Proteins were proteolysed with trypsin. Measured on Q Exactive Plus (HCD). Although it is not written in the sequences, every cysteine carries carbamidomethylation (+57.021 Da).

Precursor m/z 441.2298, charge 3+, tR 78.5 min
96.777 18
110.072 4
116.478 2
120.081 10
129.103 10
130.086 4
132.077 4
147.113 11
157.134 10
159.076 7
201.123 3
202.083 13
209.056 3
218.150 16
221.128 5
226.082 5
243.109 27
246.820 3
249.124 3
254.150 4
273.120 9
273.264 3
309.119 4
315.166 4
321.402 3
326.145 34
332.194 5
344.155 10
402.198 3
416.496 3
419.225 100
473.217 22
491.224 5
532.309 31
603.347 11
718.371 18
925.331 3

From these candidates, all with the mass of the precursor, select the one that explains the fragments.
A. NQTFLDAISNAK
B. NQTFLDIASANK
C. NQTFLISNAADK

A - NQTFLDAISNAK. Series b and y, matched ions: 10 for A, 8 for B and 5 for C.

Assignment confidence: confident, 99%
Fragment ions: y4 419.225; b3-H2O 326.145; y5 532.309; b2 243.109; b4-H2O 473.217; y7 718.371; y2 218.150; int. SN 202.083; y6 603.347; y1 147.113; b3 344.155; y1-H2O 129.103; imm F 120.081; int. SNA 273.120; b2-NH3 226.082; int. TF-CO 221.128; b4 491.224; y3 332.194; y3-NH3 315.166; y1-NH3 130.086; y4-NH3 402.198; int. TF 249.124; y2-NH3 201.123